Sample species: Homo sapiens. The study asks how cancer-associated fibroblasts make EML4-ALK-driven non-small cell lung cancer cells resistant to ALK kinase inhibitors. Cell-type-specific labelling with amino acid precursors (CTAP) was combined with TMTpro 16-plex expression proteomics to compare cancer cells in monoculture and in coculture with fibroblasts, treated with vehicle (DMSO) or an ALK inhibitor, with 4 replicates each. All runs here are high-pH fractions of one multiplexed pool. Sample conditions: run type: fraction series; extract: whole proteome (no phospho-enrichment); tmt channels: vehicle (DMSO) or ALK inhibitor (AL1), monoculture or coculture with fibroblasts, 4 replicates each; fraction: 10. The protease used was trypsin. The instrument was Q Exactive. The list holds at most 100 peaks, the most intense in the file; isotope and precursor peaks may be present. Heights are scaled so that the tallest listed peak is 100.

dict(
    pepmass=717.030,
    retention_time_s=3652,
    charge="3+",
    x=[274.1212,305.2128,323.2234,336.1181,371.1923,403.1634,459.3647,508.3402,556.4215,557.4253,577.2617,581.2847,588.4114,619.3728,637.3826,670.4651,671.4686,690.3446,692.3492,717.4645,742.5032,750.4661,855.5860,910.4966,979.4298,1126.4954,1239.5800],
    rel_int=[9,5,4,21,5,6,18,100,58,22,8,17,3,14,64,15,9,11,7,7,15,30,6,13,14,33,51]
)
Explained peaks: 508.3402: y2; 637.3826: y3; 750.4661: y4; 910.4966: y5; 581.2847: b5; 979.4298: b9; 1126.4954: b10; 1239.5800: b11; 619.3728: y3-H2O; 274.1212: int(LC[+57.0215]); 403.1634: int(C[+57.0215]LE); 305.2128: tag ion
Assignment: C[+57.0215]GILHPGEDFLC[+57.0215]LEGK[+304.2071] [65%]; else C[+57.0215]GIIHPGEDFLC[+57.0215]LEGK[+304.2071] [25%]
The I/L forms fit the peaks equally well.